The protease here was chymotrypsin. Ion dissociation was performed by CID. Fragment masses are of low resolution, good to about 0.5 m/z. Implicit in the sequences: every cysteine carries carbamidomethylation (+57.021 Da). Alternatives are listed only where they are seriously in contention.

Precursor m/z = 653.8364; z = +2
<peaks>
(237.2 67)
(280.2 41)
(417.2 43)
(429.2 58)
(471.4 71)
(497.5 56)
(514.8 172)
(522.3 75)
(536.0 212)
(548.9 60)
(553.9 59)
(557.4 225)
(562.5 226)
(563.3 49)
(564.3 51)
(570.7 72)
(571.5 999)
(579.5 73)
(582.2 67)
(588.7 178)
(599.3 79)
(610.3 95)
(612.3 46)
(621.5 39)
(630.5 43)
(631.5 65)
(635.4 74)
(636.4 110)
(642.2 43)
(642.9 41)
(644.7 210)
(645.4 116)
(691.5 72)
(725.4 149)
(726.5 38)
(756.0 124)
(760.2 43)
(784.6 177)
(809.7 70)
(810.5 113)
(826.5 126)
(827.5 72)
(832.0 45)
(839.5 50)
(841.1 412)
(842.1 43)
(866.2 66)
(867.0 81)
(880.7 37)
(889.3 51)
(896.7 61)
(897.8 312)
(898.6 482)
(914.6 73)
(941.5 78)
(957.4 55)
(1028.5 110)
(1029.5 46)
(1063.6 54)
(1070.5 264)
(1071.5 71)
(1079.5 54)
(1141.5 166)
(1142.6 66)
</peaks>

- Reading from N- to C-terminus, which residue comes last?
  Phenylalanine (F)

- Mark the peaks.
  237.2 -> y2 | 497.5 -> b4 | 536.0 -> b9++ | 564.3 -> y5-H2O | 571.5 -> b10++ | 582.2 -> y5 | 612.3 -> b5 | 644.7 -> precursor-H2O++ | 725.4 -> b6 | 726.5 -> b6 M+1 | 810.5 -> y7 | 826.5 -> b7 | 827.5 -> b7 M+1 | 941.5 -> b8 | 1070.5 -> b9 | 1071.5 -> b9 M+1 | 1079.5 -> y9 | 1141.5 -> b10 | 1142.6 -> b10 M+1

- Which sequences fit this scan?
  #1 INLRDITDEAF	0.99